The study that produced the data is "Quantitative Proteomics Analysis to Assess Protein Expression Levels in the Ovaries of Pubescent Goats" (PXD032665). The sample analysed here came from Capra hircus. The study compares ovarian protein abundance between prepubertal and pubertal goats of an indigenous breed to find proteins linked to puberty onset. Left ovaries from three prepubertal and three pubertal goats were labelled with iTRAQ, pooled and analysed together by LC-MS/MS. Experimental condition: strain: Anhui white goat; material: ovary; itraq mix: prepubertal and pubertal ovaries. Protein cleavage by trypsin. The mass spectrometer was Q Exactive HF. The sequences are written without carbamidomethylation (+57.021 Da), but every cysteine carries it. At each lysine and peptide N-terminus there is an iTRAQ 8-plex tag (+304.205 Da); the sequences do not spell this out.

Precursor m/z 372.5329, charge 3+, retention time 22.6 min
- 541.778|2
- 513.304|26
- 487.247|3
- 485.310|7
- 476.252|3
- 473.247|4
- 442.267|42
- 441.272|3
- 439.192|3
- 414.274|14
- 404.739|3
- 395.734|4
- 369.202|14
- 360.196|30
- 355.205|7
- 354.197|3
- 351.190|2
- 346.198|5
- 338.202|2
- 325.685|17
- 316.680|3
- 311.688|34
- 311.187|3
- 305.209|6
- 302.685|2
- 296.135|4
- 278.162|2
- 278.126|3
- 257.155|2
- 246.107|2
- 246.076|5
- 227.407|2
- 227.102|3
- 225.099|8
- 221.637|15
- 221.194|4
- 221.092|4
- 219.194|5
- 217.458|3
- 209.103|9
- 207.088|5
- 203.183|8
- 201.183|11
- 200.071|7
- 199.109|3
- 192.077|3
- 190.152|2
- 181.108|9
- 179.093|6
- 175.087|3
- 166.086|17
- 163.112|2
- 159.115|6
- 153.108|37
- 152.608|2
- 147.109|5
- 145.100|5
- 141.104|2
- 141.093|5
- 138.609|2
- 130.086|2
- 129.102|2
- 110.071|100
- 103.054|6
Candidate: HAHSVNF [leaning, 80%]
Peak identities:
- 541.778|2 (?)
- 513.304|26 (b2)
- 487.247|3 (?)
- 485.310|7 (a2)
- 476.252|3 (?)
- 473.247|4 (?)
- 442.267|42 (b1)
- 441.272|3 (?)
- 439.192|3 (?)
- 414.274|14 (a1)
- 404.739|3 (?)
- 395.734|4 (?)
- 369.202|14 (b4++)
- 360.196|30 (b4-H2O++)
- 355.205|7 (?)
- 354.197|3 (?)
- 351.190|2 (?)
- 346.198|5 (?)
- 338.202|2 (?)
- 325.685|17 (b3++)
- 316.680|3 (b3-H2O++)
- 311.688|34 (?)
- 311.187|3 (?)
- 305.209|6 (whole tag)
- 302.685|2 (?)
- 296.135|4 (?)
- 278.162|2 (?)
- 278.126|3 (?)
- 257.155|2 (b2++)
- 246.107|2 (?)
- 246.076|5 (?)
- 227.407|2 (?)
- 227.102|3 (?)
- 225.099|8 (?)
- 221.637|15 (b1++)
- 221.194|4 (?)
- 221.092|4 (?)
- 219.194|5 (?)
- 217.458|3 (?)
- 209.103|9 (AH internal)
- 207.088|5 (?)
- 203.183|8 (?)
- 201.183|11 (?)
- 200.071|7 (?)
- 199.109|3 (?)
- 192.077|3 (?)
- 190.152|2 (?)
- 181.108|9 (AH-CO internal)
- 179.093|6 (?)
- 175.087|3 (?)
- 166.086|17 (y1)
- 163.112|2 (?)
- 159.115|6 (?)
- 153.108|37 (?)
- 152.608|2 (?)
- 147.109|5 (?)
- 145.100|5 (?)
- 141.104|2 (?)
- 141.093|5 (?)
- 138.609|2 (?)
- 130.086|2 (?)
- 129.102|2 (?)
- 110.071|100 (imm. H)
- 103.054|6 (?)